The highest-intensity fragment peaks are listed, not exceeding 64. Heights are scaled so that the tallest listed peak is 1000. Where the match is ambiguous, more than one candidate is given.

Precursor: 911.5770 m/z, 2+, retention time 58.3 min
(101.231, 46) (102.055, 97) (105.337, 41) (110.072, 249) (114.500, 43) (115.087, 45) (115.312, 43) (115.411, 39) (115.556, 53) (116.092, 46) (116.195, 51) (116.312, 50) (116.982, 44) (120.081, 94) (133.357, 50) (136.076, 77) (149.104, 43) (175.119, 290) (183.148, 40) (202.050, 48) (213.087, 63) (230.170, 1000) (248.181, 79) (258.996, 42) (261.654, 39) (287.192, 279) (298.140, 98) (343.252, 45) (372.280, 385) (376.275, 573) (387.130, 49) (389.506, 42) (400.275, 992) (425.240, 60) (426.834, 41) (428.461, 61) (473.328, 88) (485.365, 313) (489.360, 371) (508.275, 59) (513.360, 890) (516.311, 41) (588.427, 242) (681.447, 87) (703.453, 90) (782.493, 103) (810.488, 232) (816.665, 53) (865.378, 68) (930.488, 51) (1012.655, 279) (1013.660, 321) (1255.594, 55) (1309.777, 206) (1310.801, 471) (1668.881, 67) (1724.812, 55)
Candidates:
  (+229.16)-GLLPAEPIVDVLK(+229.16) (prob. 0.99)
Mods: a TMT 6/10/11-plex tag on the N-terminus and a TMT 6/10/11-plex tag on K13; Molecular formula: C80[13C]8H150N16[15N]2O22; Error: +0.7 ppm; Bond coverage: 9 of 12; Taxon: Rattus norvegicus; Measured neutral mass: 1821.139 Da; Stretches of unproven order: P4-A5, P7-V9
Labelled peaks: E immonium (102.06); cleaved tag (230.17); b1 (287.19); internal PAE (298.14); a2 (372.28); y1 (376.28); b2 (400.28); internal PIVD (425.24); a3 (485.37); y2 (489.36); internal PAEPI (508.28); b3 (513.36); y3 (588.43); b5 (681.45); y4 (703.45); a6 (782.49); b6 (810.49); y7 (1012.66); y7 isotope (1013.66); y10 (1309.78)

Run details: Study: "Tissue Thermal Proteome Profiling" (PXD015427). The sample under study is from Rattus norvegicus. Digestion enzyme: trypsin. How were the spectra acquired? On Q Exactive, using HCD.